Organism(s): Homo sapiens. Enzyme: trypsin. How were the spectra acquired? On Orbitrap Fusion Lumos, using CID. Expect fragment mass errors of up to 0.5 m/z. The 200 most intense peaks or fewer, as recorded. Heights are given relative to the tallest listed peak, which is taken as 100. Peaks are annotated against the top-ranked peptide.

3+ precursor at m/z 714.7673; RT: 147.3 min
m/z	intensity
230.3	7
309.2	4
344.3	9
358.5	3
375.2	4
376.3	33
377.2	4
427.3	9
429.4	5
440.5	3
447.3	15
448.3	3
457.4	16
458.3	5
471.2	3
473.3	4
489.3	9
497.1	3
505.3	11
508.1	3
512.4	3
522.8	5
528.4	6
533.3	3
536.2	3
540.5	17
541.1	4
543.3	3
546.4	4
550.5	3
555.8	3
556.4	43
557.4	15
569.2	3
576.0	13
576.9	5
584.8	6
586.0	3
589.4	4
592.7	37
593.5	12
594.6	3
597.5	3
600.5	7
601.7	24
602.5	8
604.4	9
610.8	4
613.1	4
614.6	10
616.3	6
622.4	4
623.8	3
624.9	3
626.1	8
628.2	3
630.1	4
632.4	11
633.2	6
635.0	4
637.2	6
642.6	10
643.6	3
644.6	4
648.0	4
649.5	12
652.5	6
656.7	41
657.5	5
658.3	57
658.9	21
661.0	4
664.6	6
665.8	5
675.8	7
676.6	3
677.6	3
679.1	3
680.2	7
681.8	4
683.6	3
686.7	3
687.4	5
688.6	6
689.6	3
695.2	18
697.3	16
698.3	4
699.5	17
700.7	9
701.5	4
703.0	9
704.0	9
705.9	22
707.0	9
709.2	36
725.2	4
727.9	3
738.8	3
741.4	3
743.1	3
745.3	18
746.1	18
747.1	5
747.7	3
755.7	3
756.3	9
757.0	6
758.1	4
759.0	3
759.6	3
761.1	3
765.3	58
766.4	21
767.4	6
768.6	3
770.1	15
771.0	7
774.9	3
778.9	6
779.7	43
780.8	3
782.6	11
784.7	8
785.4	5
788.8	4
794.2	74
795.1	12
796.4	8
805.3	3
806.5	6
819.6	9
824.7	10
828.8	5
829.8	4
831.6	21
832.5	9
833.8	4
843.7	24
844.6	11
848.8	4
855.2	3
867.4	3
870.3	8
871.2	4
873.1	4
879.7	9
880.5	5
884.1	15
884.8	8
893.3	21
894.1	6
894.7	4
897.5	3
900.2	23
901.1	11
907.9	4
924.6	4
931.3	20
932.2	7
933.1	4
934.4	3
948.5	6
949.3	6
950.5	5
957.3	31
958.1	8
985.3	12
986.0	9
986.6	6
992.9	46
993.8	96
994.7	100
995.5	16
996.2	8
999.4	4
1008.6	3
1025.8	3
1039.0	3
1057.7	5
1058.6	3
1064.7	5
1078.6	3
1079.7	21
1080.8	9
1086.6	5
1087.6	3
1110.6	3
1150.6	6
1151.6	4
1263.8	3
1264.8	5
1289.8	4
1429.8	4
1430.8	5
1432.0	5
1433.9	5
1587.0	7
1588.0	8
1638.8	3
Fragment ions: 376.3: y(1), 505.3: y(2), 604.4: y(3), 831.6: y(5), 1079.7: y(7), 540.5: y(7)²⁺, 1150.6: y(8), 576.0: y(8)²⁺, 1263.8: y(9), 632.4: y(9)²⁺, 1587.0: y(12), 794.2: y(12)²⁺, 843.7: y(13)²⁺, 900.2: y(14)²⁺, 344.3: b(1), 457.4: b(2), 556.4: b(3), 879.7: b(6), 992.9: b(7), 656.7: b(10)²⁺, 770.1: b(12)²⁺, 819.6: b(13)²⁺, 884.1: b(14)²⁺, 699.5: y(4)-H2O, 429.4: a(2), 528.4: a(3), 709.2: precursor-H2O³⁺, 377.2: y(1) 13C, 458.3: b(2) 13C, 557.4: b(3) 13C, 832.5: y(5) 13C, 1080.8: y(7) 13C, 1151.6: y(8) 13C, 1588.0: y(12) 13C
Sequences that fit:
#1 (+229.16)-NLVPLLLAPENLVEK(+229.16) and a sodium ion in place of a proton (+21.982 Da), position not fixed by the fragments (confidence 0.90)
Source protein: Atlastin-2 (ATL2, Q8NHH9)
Neutral mass: 2141.280 Da